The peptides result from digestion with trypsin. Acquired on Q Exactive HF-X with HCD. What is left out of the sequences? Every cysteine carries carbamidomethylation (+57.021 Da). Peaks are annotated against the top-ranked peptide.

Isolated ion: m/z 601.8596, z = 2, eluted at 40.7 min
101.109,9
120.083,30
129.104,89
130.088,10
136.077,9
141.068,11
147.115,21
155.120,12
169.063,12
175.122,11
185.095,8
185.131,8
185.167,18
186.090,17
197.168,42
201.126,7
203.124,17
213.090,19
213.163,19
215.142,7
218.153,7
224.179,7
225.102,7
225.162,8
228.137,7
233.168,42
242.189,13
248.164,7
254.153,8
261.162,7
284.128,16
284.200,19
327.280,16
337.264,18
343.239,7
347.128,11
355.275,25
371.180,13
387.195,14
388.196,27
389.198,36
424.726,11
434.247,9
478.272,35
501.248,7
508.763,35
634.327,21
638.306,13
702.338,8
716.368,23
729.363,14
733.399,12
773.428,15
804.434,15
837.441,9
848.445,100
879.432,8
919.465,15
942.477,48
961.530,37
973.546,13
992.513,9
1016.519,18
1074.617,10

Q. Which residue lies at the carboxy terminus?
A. Lysine, i.e. K.

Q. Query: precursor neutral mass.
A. 1201.705 Da, calculated as (m/z − 1.00728) × 2.

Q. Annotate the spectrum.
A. 147.115: y1 +K, 218.153: y2 +A, 478.272: y4 +PY, 638.306: y5 +C, 848.445: y7 +PL, 424.726: y7++, 961.530: y8 +I, 1074.617: y9 +I, 242.189: b2 +KI, 355.275: b3 +I, 129.104: y1-H2O, 130.088: y1-NH3, 201.126: y2-NH3, 224.179: b2-H2O, 225.162: b2-NH3, 337.264: b3-H2O, 101.109: a1, 327.280: a3, 371.180: internal PLC, 702.338: internal PLCPYA, 136.077: imm(Y)

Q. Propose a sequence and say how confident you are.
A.
1) KIIPLCPYAK (prob. 99%)
Further peaks fit a co-eluting peptide: ANPDAVAEWTK [z=2] - 186.090: b2, 248.164: y2, 434.247: y3, 634.327: y5, 733.399: y6, 804.434: y7, 919.465: y8, 1016.519: y9